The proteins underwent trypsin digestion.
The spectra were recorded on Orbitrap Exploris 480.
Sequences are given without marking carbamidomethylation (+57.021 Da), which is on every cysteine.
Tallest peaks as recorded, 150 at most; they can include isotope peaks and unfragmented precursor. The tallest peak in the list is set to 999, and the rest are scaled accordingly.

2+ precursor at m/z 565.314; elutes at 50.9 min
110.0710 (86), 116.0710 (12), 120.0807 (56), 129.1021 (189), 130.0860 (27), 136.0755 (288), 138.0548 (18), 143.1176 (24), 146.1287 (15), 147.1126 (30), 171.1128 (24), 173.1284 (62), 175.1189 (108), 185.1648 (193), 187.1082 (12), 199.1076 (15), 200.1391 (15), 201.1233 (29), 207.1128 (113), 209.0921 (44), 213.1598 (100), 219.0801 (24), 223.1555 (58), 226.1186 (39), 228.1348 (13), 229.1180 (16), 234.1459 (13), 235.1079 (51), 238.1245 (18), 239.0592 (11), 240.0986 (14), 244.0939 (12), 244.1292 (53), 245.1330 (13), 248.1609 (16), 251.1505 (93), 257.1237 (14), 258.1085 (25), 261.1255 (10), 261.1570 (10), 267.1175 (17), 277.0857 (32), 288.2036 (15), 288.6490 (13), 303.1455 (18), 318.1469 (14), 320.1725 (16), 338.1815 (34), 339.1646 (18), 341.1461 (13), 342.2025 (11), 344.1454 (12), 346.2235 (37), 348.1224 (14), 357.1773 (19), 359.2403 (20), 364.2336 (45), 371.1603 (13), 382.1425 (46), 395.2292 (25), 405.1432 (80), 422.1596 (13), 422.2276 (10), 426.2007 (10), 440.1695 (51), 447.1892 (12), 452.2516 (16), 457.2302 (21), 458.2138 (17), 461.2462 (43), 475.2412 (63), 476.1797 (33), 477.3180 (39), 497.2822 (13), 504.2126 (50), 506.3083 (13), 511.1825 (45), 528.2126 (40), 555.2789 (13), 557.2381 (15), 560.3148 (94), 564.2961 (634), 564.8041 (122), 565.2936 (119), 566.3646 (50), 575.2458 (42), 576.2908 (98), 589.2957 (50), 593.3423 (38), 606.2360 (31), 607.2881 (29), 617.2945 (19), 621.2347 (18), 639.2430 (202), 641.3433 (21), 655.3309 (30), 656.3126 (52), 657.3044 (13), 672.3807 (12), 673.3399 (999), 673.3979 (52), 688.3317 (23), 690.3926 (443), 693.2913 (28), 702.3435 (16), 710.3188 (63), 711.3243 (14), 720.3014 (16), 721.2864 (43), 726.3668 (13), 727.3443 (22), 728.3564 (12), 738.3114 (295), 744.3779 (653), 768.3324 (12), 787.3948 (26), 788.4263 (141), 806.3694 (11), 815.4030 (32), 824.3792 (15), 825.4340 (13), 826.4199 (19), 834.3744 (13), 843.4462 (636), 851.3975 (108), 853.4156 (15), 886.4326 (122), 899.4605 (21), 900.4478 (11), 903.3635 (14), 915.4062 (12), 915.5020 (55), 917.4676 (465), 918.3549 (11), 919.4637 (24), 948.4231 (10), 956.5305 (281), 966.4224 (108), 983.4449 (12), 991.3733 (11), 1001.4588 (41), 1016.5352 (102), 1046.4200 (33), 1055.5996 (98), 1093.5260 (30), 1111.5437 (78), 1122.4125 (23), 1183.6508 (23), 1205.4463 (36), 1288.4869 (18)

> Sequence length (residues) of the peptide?
A total of 10 residues.

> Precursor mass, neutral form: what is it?
(m/z − 1.00728) × 2 = 1128.613 Da.

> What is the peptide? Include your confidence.
IVEDIVNTAR [99%]

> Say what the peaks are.
y1: 175.1189
a2: 185.1648
b2: 213.1598
b3: 342.2025
b4: 457.2302
y4: 461.2462
y5: 560.3148
y6: 673.3979
y7: 788.4263
y8-H2O: 899.4605
y8-NH3: 900.4478
y8: 917.4676
y9: 1016.5352
Another precursor seems to contribute: YAM[Oxidation]EQVIVAPTHYR [z=3] - b2 235.1079, y2 338.1815, b3 382.1425, y3 475.2412, b4 511.1825, y4 576.2908, b5 639.2430, y5 673.3399, b6 738.3114, y6 744.3779, y7 843.4462, b7 851.3975, y8 956.5305, y9 1055.5996, y10 1183.6508